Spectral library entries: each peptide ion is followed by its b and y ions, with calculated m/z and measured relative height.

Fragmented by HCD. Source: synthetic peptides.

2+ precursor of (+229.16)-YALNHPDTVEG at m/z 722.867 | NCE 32
205.082 6 y2
304.150 2 y3
393.234 11 b1
405.198 2 y4
414.732 43 b5++
463.258 5 b6++
464.271 16 b2
520.772 100 b7++
571.296 55 b8++
577.355 22 b3
617.278 33 y6
620.830 23 b9++
685.351 37 b10++
691.398 87 b4
754.337 3 y7
828.457 72 b5
1040.536 2 b7

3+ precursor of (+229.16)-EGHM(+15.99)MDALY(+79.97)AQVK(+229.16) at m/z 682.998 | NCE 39
277.150 29 b3++
350.668 40 b4++
359.213 3 b1
376.276 54 y1
416.188 7 b5++
416.234 4 b2
473.702 100 b6++
475.344 35 y2
509.220 53 b7++
553.293 25 b3
565.762 7 b8++
603.403 16 y3
674.440 25 y4
687.277 4 b9++
700.329 3 b4
917.469 10 y5
946.396 3 b6
1017.433 2 b7
1030.554 2 y6
1101.591 1 y7
1130.517 1 b8

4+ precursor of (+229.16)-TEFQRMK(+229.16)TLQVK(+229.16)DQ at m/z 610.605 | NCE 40
147.076 19 y1
262.103 16 y2
331.218 19 b1
446.248 24 b5++
460.260 100 b2
473.297 24 y8+++
494.283 11 b8+++
531.978 11 b9+++
574.664 19 b10+++
607.329 46 b3
607.687 16 b11+++
619.361 81 y3
660.720 27 y12+++
703.735 8 y13+++
709.443 11 y8++
718.430 65 y4
735.387 19 b4
740.921 11 b8++
774.963 22 y9++
797.463 14 b9++
846.488 24 y5
861.492 38 b10++
911.026 11 b11++
959.572 11 y6
1060.620 14 y7

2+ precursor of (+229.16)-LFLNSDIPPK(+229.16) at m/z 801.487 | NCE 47
343.254 100 b1
376.276 98 y1
473.328 74 y2
490.323 62 b2
570.381 51 y3
603.407 19 b3
683.465 3 y4
717.450 12 b4
804.482 4 b5
919.509 40 b6

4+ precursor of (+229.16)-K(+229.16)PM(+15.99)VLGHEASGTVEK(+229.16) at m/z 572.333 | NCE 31
294.218 12 b1++
302.697 2 y3++
376.276 43 y1
413.255 32 b7+++
456.269 85 b8+++
479.948 78 b9+++
505.318 100 y2
508.958 30 b10+++
527.966 21 b11+++
550.849 29 b6++
561.648 33 b12+++
604.387 48 y3
619.378 36 b7++
637.685 7 b14+++
683.899 15 b8++
705.434 19 y4
719.418 13 b9++
762.456 31 y5
762.934 3 b10++
791.445 4 b11++
841.969 4 b12++
849.488 29 y6
920.525 15 y7

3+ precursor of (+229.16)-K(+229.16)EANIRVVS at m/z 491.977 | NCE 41
106.050 3 y1
205.118 3 y2
294.218 6 b1++
358.739 16 b2++
394.258 16 b3++
451.279 100 b4++
460.288 3 y4
507.821 37 b5++
573.372 5 y5
687.415 7 y6
758.452 15 y7
887.495 12 y8
901.551 6 b4
1014.635 2 b5

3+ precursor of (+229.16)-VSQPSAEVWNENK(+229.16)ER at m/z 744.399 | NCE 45
175.119 46 y1
304.162 7 y2
329.239 62 b1
331.213 1 y3++
388.235 3 y4++
416.271 61 b2
452.756 1 y5++
509.778 2 y6++
544.329 100 b3
602.817 3 y7++
641.382 2 b4
652.351 3 y8++
661.419 4 y3
728.414 18 b5
752.391 1 y10++
775.462 11 y4
795.907 1 y11++
799.451 18 b6
844.434 10 y12++
904.505 6 y5
928.494 26 b7
1018.548 12 y6
1027.562 5 b8
1204.627 12 y7
1303.696 5 y8
1432.738 2 y9
1503.775 2 y10
1590.807 2 y11
1687.860 4 y12

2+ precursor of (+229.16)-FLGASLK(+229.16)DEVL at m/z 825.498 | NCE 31
231.170 3 y2
377.239 41 b1
490.323 25 b2
547.344 10 b3
588.381 20 b7++
618.381 14 b4
645.895 100 b8++
705.413 7 b5
710.416 84 b9++
759.950 92 b10++
818.497 6 b6
832.498 11 y5
945.582 6 y6
1032.614 10 y7
1103.651 6 y8
1160.672 26 y9
1273.756 16 y10

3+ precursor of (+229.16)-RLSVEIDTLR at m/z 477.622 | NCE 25
175.119 36 y1
389.251 44 y3
407.753 22 b5++
464.295 11 b6++
504.278 16 y4
521.808 100 b7++
572.332 26 b8++
617.362 19 y5
628.874 28 b9++
746.404 9 y6

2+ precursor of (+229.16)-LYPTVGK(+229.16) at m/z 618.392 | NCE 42
343.254 100 b1
365.737 2 y5++
376.276 15 y1
433.297 41 y2
506.318 33 b2
532.366 17 y3
603.370 1 b3
633.413 10 y4
704.418 5 b4
730.466 40 y5
803.486 2 b5
893.529 9 y6

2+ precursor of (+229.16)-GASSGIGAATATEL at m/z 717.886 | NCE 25
261.145 15 y2
362.192 34 y3
433.229 10 y4
445.261 5 b3
534.277 11 y5
589.314 8 b5
702.398 58 b6
759.420 26 b7
830.457 71 b8
901.494 100 b9
1002.542 45 b10
1073.579 48 b11
1174.627 26 b12

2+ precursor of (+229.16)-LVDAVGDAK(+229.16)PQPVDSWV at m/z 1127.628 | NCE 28
343.254 10 b1
442.323 12 b2
557.350 40 b3
628.387 9 b4
664.403 13 b9++
702.346 19 y6
727.455 16 b5
776.959 24 b11++
784.477 5 b6
825.485 2 b12++
875.019 29 b13++
899.504 42 b7
927.457 30 y8
932.533 100 b14++
970.541 7 b8
976.049 25 b15++
1069.088 29 b16++
1284.715 5 y9
1327.799 27 b9
1355.752 23 y10
1470.779 2 y11
1527.800 7 y12
1552.910 7 b11
1626.869 2 y13
1697.906 6 y14
1812.933 2 y15

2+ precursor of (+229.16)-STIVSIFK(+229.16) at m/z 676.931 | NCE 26
317.202 24 b1
376.276 40 y1
418.250 28 b2
523.344 82 y2
531.334 76 b3
630.402 83 b4
636.428 27 y3
717.434 34 b5
723.460 100 y4
822.529 75 y5
830.518 46 b6
935.613 24 y6
977.587 31 b7
1036.660 39 y7